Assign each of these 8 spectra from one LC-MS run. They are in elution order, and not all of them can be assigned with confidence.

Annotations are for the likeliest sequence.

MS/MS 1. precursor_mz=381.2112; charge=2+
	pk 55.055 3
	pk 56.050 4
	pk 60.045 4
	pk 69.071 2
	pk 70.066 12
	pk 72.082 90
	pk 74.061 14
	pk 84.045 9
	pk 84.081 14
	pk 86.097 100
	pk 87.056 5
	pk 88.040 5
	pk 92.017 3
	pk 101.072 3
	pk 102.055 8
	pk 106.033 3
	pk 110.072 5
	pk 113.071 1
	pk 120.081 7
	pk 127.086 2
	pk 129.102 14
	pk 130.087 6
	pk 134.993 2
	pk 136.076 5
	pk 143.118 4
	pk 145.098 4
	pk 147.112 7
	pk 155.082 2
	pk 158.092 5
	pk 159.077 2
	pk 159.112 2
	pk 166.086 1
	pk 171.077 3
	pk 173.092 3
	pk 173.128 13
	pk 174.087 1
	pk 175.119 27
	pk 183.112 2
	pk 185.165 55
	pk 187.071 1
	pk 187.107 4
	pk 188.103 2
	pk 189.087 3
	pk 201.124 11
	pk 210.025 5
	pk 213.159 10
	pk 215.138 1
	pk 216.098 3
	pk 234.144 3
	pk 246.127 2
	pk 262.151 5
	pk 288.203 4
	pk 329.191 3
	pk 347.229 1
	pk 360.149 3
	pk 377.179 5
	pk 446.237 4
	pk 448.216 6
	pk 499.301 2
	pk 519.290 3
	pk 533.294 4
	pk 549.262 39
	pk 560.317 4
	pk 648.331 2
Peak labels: immonium S (60.05), immonium V (72.08), immonium T (74.06), immonium L/I (86.10), immonium D (88.04), TA-CO internal (145.10), TA-H2O internal (155.08), y_1-NH3 (158.09), AS internal (159.08), TA internal (173.09), VT-CO internal (173.13), y_1 (175.12), VT-H2O internal (183.11), a_2 (185.17), VT internal (201.12), b_2 (213.16), y_4-NH3 2+ (216.10), y_3-NH3 (360.15), y_3 (377.18), y_4 (448.22), y_5 (549.26), y_6 (648.33)
Top hit: LVTASDR - 0.70; else VITADSR - 0.05

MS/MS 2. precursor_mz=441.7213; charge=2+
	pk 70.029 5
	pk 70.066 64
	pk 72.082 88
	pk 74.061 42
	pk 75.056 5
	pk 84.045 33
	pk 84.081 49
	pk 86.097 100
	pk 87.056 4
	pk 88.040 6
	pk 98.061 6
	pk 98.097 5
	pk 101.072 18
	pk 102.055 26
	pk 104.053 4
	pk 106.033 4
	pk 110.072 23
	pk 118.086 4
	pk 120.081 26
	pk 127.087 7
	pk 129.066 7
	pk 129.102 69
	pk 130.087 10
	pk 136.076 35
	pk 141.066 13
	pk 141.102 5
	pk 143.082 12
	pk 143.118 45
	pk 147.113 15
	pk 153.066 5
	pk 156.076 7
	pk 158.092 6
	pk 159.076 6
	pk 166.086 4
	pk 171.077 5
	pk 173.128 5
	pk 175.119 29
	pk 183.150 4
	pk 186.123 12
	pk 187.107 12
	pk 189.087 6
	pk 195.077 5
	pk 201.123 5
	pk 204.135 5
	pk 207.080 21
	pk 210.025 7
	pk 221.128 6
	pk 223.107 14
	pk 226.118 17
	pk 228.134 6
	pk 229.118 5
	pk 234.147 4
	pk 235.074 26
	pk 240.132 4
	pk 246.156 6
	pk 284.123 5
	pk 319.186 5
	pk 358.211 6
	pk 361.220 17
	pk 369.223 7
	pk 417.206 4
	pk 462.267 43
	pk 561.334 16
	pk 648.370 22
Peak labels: immonium V (72.08), immonium T (74.06), immonium M (104.05), y_1-NH3 (158.09), b_2-CH4SO (171.08), y_1 (175.12), a_2 (207.08), b_2 (235.07), y_3 (361.22), y_4 (462.27), y_5 (561.33), y_6 (648.37)
Top hit: M(ox)SSVTSVR - 0.85
Modified residues: oxidation on M1
Calculated monoisotopic mass: 881.4277 Da
Precursor error: +0.4 ppm
Backbone bonds with an ion: 5 of 7
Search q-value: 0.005
Protein: Keratin 4 (krt4, F1QK60)

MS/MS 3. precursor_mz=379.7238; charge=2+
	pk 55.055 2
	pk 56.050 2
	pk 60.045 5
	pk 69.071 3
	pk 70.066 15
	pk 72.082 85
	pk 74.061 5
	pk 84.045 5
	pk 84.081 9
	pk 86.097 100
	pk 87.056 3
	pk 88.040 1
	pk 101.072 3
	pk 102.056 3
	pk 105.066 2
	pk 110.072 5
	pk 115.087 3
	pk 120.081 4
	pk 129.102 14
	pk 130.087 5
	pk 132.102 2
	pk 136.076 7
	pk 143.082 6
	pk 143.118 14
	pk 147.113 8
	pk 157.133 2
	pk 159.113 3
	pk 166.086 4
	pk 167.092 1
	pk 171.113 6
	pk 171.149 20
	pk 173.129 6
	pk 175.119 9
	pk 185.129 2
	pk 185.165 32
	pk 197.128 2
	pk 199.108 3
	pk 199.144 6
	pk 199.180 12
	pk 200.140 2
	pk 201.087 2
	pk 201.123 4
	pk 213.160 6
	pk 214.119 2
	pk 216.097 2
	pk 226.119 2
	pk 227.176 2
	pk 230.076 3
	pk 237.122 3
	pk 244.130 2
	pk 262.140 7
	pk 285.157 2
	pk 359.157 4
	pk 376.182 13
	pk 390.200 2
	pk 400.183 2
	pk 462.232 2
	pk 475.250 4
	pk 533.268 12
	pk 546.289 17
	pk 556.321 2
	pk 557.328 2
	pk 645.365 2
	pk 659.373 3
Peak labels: immonium V (72.08), immonium K-NH3 (84.08), immonium L/I (86.10), immonium N (87.06), immonium D (88.04), y_1-H2O (129.10), y_1-NH3 (130.09), AV-CO internal (143.12), y_1 (147.11), IA-CO internal (157.13), AV internal (171.11), IA internal (185.13), a_2 (185.17), b_2 (213.16), VN internal (214.12), ND internal (230.08), y_2-H2O (244.13), y_2 (262.14), AVN internal (285.16), y_3-NH3 (359.16), y_3 (376.18), AVND internal (400.18), y_4 (475.25), y_5 (546.29), y_6 (659.37)
Top hit: VIAVNDK - 0.98
Modified residues: none
Calculated monoisotopic mass: 757.4334 Da
Precursor error: -0.5 ppm
Backbone bonds with an ion: 6 of 6
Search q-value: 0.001
Protein: Titin isoform X1 (ttn.2, A0AC58GHF7)

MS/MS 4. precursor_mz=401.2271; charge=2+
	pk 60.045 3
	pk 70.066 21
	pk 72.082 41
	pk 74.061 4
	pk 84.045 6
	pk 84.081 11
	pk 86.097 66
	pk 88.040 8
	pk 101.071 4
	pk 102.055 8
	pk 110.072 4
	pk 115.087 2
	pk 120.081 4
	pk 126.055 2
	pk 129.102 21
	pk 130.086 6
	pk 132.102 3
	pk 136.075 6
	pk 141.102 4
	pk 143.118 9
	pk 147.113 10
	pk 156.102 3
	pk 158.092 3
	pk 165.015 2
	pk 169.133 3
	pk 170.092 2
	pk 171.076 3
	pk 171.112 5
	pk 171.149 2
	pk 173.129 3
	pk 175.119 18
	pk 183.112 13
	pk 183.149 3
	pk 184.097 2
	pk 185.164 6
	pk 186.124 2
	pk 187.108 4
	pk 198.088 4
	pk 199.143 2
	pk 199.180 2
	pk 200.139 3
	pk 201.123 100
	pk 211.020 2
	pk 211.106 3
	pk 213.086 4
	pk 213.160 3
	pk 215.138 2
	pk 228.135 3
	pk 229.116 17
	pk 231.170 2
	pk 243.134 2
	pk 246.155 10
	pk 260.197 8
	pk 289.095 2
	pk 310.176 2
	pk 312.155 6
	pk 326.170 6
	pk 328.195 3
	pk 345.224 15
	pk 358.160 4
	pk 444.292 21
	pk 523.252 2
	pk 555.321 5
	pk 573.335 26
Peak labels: immonium V (72.08), immonium E-H2O (84.05), immonium L/I (86.10), a_1 (88.04), immonium E (102.06), VA-CO internal (143.12), y_1-NH3 (158.09), VA internal (171.11), VV-CO internal (171.15), y_1 (175.12), VV internal (199.14), a_2 (201.12), b_2-H2O (211.11), LE-CO internal (215.14), b_2 (229.12), LE internal (243.13), y_2 (246.16), y_3-NH3 (328.20), y_3 (345.22), b_3 (358.16), y_4 (444.29), y_5-H2O (555.32), y_5 (573.34)
Top hit: DLEVVAR - 0.70

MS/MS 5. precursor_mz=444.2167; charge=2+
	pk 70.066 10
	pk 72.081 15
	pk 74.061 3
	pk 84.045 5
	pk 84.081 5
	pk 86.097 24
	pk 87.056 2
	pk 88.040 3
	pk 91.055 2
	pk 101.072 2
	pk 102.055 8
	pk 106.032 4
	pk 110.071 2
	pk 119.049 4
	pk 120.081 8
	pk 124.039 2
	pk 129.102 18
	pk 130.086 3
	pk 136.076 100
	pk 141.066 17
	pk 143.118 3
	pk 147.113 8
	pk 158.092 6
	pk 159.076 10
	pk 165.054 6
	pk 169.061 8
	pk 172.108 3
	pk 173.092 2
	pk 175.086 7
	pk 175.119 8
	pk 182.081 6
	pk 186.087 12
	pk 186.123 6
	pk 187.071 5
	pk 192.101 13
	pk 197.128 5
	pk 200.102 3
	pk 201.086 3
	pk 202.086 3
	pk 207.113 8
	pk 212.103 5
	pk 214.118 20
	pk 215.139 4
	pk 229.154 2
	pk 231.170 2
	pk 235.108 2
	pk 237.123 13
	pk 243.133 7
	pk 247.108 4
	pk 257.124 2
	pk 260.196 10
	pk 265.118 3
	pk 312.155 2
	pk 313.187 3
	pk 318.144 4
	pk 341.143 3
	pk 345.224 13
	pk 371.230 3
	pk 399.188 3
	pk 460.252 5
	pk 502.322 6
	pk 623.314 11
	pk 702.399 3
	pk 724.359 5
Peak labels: immonium T (74.06), immonium L/I (86.10), immonium D (88.04), immonium Y (136.08), y_1-NH3 (158.09), y_1 (175.12), a_2 (237.12), b_2-H2O (247.11), b_2 (265.12), y_3 (345.22), y_4 (460.25), y_5 (623.31), y_6 (724.36)
Top hit: YTYDGLR - 0.85
Modified residues: none
Calculated monoisotopic mass: 886.4185 Da
Precursor error: +0.4 ppm
Backbone bonds with an ion: 5 of 6
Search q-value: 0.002
Protein: Titin isoform X1 (ttn.1, A0AC58GHJ4)

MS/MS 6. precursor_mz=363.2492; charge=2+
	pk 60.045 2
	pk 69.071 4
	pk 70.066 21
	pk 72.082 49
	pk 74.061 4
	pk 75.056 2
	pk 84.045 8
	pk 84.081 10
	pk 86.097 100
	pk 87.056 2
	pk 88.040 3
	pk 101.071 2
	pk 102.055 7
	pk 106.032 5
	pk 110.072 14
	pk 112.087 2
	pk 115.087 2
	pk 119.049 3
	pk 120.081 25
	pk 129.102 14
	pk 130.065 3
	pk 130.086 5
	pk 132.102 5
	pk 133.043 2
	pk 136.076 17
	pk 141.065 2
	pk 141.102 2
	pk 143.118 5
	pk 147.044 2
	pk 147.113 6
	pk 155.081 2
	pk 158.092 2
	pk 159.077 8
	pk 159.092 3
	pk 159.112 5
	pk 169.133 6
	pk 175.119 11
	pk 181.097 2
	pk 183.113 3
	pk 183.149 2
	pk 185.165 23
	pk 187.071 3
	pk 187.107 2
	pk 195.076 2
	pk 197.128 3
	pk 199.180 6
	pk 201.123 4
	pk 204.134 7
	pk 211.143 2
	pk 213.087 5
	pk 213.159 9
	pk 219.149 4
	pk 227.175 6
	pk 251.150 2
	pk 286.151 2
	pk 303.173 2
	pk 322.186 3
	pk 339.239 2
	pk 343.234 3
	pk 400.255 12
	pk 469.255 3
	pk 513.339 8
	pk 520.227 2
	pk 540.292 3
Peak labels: immonium P (70.07), immonium V (72.08), immonium K-NH3 (84.08), immonium L/I (86.10), y_1-H2O (129.10), y_1-NH3 (130.09), y_1 (147.11), GP internal (155.08), PV-CO internal (169.13), a_2 (185.17), PV internal (197.13), b_2 (213.16), y_3 (343.23), y_4 (400.26), y_5 (513.34)
Top hit: IVLGPVK - 0.50

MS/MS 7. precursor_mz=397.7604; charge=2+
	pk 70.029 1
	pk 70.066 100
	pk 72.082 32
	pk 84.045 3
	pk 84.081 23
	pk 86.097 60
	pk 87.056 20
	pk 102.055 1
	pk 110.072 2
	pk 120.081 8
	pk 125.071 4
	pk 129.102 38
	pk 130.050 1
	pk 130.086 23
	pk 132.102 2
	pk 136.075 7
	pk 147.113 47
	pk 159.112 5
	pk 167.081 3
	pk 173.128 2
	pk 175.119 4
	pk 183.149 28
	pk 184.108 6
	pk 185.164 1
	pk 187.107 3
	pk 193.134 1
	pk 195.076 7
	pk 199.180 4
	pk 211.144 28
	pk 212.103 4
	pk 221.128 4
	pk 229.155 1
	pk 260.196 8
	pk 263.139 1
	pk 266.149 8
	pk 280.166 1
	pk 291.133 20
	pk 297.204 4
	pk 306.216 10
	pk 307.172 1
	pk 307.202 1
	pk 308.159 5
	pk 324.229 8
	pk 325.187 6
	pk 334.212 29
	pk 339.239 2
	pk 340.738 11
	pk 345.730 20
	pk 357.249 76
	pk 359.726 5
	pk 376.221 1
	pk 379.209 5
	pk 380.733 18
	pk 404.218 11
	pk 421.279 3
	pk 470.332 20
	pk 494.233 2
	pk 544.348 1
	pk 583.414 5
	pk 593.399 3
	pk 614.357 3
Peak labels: immonium P (70.07), immonium K-NH3 (84.08), immonium L/I (86.10), a_1 (87.06), y_1-H2O (129.10), y_1-NH3 (130.09), y_1 (147.11), PI-CO internal (183.15), a_2 (184.11), b_2-NH3 (195.08), PI internal (211.14), b_2 (212.10), y_2 (260.20), b_3-NH3 (308.16), PII internal (324.23), b_3 (325.19), y_3-H2O (339.24), y_6 2+ (340.74), y_3 (357.25), PIIP internal (421.28), y_4 (470.33), y_5 (583.41)
Top hit: NPIIPLK - 0.95
Modified residues: none
Calculated monoisotopic mass: 793.5062 Da
Precursor error: +0.1 ppm
Backbone bonds with an ion: 6 of 6
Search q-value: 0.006
Protein: Myomesin-2 isoform X1 (myom2b, A0AC58H3X5)

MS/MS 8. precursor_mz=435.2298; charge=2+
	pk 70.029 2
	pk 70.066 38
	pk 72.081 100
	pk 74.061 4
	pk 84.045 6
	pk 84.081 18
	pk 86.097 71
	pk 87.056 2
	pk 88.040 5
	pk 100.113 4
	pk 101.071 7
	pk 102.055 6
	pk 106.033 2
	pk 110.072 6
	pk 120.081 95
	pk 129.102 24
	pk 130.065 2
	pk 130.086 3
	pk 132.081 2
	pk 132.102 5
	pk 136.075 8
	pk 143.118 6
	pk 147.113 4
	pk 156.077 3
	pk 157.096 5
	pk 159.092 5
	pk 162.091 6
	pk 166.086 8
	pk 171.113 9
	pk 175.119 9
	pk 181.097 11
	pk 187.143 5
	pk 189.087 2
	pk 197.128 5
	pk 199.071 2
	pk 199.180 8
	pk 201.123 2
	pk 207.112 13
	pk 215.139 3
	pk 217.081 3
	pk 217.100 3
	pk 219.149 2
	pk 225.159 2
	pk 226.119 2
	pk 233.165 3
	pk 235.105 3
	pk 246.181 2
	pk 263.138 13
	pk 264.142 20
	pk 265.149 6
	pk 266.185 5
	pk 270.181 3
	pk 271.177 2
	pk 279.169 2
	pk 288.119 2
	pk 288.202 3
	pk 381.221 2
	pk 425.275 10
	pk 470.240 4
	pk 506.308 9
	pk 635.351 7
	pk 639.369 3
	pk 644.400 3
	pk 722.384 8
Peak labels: immonium E-H2O (84.05), immonium L/I (86.10), immonium E (102.06), immonium F (120.08), y_1 (175.12), a_2 (207.11), b_2-H2O (217.10), b_2 (235.11), y_2-NH3 (271.18), SEA internal (288.12), y_2 (288.20), y_4 (506.31), y_5 (635.35), y_6 (722.38)
Top hit: FSEAFLR - 0.70

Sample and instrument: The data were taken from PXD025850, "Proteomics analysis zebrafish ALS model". In terms of species, the sample is from Danio rerio. Proteomics of 6 day old zebrafish larvae comparing a stable C9orf72 knockdown line (C9-miR, synthetic miRNA) with wild-type siblings. The study asks how reduced C9orf72 function alters the larval proteome in an ALS/FTD model. The sample: material: whole larvae; time: 6 days post fertilization. The protease here was trypsin. Instrument for these spectra: Q Exactive.